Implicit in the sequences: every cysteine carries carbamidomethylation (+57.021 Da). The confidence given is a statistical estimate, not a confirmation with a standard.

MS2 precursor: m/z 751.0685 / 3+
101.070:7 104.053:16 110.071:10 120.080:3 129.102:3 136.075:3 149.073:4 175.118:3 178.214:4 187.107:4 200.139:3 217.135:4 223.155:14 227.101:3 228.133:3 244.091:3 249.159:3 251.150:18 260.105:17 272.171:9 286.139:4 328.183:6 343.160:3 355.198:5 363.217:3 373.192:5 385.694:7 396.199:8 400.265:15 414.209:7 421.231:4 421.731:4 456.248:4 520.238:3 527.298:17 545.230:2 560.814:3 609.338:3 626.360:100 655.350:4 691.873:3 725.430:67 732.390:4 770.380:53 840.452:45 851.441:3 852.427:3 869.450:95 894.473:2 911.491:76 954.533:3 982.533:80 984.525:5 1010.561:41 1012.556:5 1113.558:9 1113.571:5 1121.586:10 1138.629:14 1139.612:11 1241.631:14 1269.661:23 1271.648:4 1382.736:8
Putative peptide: HLYLQDVIMQVADVPEKPR
How sure: confident
Lower-ranked matches: none
Modified residues: none; Calculated mass: 2250.1831 Da; Precursor mass error: +0.3 ppm; Matched intensity: 92%; Backbone bonds with an ion: 16 of 18; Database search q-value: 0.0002; Order not shown by the fragments: H1-L2, P15-E16
Assignments:
175.12  y1
272.17  y2
400.27  y3
626.36  y5
725.43  y6
363.22  y6++
840.45  y7
911.49  y8
456.25  y8++
1010.56  y9
1138.63  y10
1269.66  y11
1382.74  y12
691.87  y12++
251.15  b2
414.21  b3
527.30  b4
655.35  b5
328.18  b5++
770.38  b6
385.69  b6++
869.45  b7
982.53  b8
1113.57  b9
1241.63  b10
609.34  y5-NH3
894.47  y8-NH3
1121.59  y10-NH3
560.81  y10-H2O++
396.20  b3-H2O
851.44  b7-H2O
852.43  b7-NH3
223.16  a2
954.53  a8
200.14  internal QV-CO
227.10  internal PE
228.13  internal QV
244.09  internal QD
260.11  internal MQ
286.14  internal VAD
343.16  internal QDV
355.20  internal PEK
373.19  internal IMQ
520.24  internal YLQD
101.07  imm. Q
104.05  imm. M
110.07  imm. H
136.08  imm. Y

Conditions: Experimental condition: material: cells. Cleavage enzyme: trypsin. Spectra were acquired on Orbitrap Fusion Lumos.